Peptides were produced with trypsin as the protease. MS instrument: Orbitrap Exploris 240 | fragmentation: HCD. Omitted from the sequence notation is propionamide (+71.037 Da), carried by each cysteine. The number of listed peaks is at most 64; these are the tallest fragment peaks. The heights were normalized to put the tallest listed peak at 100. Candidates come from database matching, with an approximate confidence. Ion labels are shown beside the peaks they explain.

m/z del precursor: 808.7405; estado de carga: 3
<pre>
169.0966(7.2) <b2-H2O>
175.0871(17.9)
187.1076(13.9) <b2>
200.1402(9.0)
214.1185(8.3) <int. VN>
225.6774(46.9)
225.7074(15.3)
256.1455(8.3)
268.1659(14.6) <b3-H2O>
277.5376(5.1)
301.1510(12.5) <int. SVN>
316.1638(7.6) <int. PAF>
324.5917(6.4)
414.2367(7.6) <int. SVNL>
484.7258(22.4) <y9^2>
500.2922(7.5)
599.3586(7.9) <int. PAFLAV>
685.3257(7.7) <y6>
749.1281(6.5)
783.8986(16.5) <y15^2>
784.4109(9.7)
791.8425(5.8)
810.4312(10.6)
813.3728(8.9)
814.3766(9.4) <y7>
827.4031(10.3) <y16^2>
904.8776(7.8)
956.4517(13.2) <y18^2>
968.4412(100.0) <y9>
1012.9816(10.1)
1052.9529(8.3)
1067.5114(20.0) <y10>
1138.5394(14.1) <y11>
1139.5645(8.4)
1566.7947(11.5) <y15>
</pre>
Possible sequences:
  VSVNLEESPAFLAVPGEKEQGSH - 90%
Mods: none; Theoretical neutral mass: 2423.1969 Da; Cleavages seen: 9 of 22; Precursor neutral mass: 2423.200 Da